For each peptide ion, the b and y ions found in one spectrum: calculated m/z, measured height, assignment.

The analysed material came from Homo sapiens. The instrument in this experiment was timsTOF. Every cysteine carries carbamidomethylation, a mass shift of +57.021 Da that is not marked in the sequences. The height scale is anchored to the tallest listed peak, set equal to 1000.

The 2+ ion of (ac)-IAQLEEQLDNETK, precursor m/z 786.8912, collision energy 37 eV
355.198 1000 b3
468.282 972 b4
719.357 762 y6
491.246 650 y4
726.367 615 b6
606.273 566 y5
854.425 560 b7
1105.501 552 y9
597.324 518 b5
1325.622 510 b11
377.203 469 y3
976.458 420 y8
847.416 357 y7
1218.585 350 y10
1346.643 98 y11

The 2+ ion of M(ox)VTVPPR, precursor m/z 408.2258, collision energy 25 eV
668.409 1000 y6
569.341 800 y5
272.172 575 y2
468.293 575 y4
369.224 538 y3
247.111 444 b2

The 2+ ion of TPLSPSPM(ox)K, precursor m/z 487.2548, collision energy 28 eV
662.318 1000 y6
872.455 733 y8
391.201 637 y3
775.402 556 y7
575.286 548 y5
478.233 526 y4
496.277 481 b5
583.309 437 b6
399.224 422 b4
827.397 407 b8
680.361 259 b7

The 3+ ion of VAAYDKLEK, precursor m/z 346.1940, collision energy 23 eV
632.361 1000 y5
795.425 819 y6
517.334 542 y4
398.216 345 y6 2+
389.239 303 y3
433.735 245 y7 2+
866.462 175 y7
316.684 124 y5 2+
469.253 120 y8 2+
276.155 115 y2
648.335 96 b6

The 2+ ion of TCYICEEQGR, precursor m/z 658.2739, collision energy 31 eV
778.315 1000 y6
425.149 730 b3
1054.462 575 y8
891.399 500 y7
489.242 460 y4
538.233 391 b4
618.284 379 y5
262.086 362 b2
1084.407 57 b8

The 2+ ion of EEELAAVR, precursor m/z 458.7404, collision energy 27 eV
416.262 1000 y4
529.346 852 y5
787.431 568 y7
345.224 520 y3
388.135 336 b3
742.362 320 b7
658.388 304 y6

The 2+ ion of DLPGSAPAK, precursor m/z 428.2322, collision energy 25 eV
627.346 1000 y7
530.293 652 y6
315.203 289 y3
386.240 246 y4
740.430 169 y8
473.272 167 y5
218.150 102 y2

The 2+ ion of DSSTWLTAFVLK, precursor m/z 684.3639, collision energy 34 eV
791.503 1000 y7
977.582 602 y8
678.419 547 y6
1165.662 508 y10
577.225 359 b5
391.146 356 b4
791.357 343 b7
359.265 304 y3
862.394 269 b8
506.334 227 y4
577.371 227 y5
690.309 165 b6
1078.630 100 y9

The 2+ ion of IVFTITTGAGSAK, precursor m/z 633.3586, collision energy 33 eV
805.441 1000 y9
591.310 736 y7
692.357 705 y8
433.241 585 y5
461.276 472 b4
490.262 453 y6
1053.557 415 y11
906.489 352 y10
675.408 327 b6
1152.626 226 y12
574.360 164 b5

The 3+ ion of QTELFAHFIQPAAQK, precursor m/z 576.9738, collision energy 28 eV
642.357 1000 y6
275.171 982 y2
750.404 938 y13 2+
520.288 857 y9 2+
902.509 616 y8
629.341 607 y11 2+
346.208 562 y3
514.298 554 y5
755.441 544 y7
1215.616 286 b10

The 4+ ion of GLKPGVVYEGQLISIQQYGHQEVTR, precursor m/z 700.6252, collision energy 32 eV
723.360 1000 y12 2+
413.712 636 y7 2+
621.348 584 b12 2+
504.278 518 y4
679.844 492 y11 2+
552.350 482 b6
836.444 467 y14 2+
623.302 446 y10 2+
651.419 420 b7
769.395 420 y6
900.474 395 y15 2+
779.902 379 y13 2+
814.482 359 b8
943.525 333 b9
472.266 328 b9 2+
826.417 318 y7
1128.605 277 b11
1245.597 251 y10
989.480 154 y8
1117.538 138 y9
632.336 133 y5

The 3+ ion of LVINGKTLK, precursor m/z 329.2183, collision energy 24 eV
660.404 1000 y6
260.197 895 y2
489.340 800 y4
546.361 769 y5
361.245 684 y3
773.488 579 y7
726.451 400 b7

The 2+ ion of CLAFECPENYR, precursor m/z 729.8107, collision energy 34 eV
452.225 1000 y3
492.228 951 b4
1114.462 771 y8
678.321 698 y5
338.182 498 y2
781.301 473 b6
838.351 473 y6
621.270 326 b5
345.159 323 b3
1185.499 302 y9
1007.396 286 b8
967.394 273 y7
274.122 269 b2
1284.502 139 b10

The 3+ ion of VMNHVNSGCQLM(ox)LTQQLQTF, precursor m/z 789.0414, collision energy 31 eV
929.424 1000 b16 2+
750.841 766 b13 2+
620.782 734 b11 2+
694.299 728 b12 2+
695.329 722 b6
985.966 696 b17 2+
865.395 677 b15 2+
267.134 658 y2
978.525 626 y8
508.277 620 y4
581.286 614 b5
1100.519 532 b19 2+
1127.472 525 b10
865.441 494 y7
500.210 487 b9 2+
564.240 487 b10 2+
1133.524 468 y19 2+
395.193 462 y3
1049.995 437 b18 2+
764.394 399 y6
782.361 386 b7
801.365 329 b14 2+
1601.723 329 b14
839.383 316 b8
482.218 310 b4
1125.561 304 y9
291.147 297 b5 2+
1238.645 297 y10
636.335 291 y5
1387.592 279 b12
999.414 146 b9
1240.556 133 b11